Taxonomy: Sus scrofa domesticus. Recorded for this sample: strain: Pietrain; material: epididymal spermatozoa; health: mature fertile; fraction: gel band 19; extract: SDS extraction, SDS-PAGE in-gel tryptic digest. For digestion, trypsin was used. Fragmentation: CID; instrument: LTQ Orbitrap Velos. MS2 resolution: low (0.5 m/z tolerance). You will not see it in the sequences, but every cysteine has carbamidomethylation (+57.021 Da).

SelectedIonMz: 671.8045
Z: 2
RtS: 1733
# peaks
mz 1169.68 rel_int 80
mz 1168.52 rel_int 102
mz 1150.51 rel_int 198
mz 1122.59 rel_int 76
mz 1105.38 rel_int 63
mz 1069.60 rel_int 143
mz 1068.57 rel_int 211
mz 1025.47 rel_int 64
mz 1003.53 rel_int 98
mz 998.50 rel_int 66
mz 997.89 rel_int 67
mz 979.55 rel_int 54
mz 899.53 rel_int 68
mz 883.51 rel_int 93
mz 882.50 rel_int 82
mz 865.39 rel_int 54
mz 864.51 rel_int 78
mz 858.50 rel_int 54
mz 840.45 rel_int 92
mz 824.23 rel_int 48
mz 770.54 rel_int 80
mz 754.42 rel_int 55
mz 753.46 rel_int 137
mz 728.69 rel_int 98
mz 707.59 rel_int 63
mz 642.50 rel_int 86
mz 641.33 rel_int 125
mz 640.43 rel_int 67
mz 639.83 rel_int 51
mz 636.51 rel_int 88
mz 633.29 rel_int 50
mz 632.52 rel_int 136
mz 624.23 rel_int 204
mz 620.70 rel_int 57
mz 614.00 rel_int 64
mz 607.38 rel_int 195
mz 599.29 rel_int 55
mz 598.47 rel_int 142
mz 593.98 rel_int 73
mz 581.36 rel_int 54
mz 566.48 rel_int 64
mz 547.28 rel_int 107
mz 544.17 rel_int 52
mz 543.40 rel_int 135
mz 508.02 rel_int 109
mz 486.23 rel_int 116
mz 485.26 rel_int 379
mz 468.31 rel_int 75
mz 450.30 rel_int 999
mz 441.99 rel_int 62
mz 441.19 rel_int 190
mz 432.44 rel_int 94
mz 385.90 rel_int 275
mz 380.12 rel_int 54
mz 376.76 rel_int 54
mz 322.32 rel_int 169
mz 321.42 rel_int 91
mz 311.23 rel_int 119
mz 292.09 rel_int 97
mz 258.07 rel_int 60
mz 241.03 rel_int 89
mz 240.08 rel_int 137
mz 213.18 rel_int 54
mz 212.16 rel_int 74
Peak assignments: y2+ +FR at 322.32, y3+ +Y at 485.26, y4+ +R at 641.33, y5+ +E at 770.54, y5++ at 385.90, y6+ +E at 899.53, y6++ at 450.30, y7++ +D at 508.02, y8++ +A at 543.40, y9++ +Q at 607.38, b2+ +EQ at 258.07, b7+ at 858.50, b9+ +YF at 1168.52, y3-NH3+ at 468.31, y5-NH3+ at 753.46, y6-NH3+ at 882.50, y8-NH3+ at 1068.57, y9-H2O++ at 598.47, b2-H2O+ at 240.08, b3-H2O+ at 311.23, b7-H2O+ at 840.45, b8-H2O+ at 1003.53, b9-H2O+ at 1150.51, y3+ 13C at 486.23, y5-NH3+ 13C at 754.42, y8-NH3+ 13C at 1069.60, b9+ 13C at 1169.68
Possible peptides:
1. EQADEERYFR - confident
Molecular formula: C57H83N17O21 | Calculated mass: 1341.5949 Da | Mass error: -0.4 ppm | Share of listed intensity explained: 61% | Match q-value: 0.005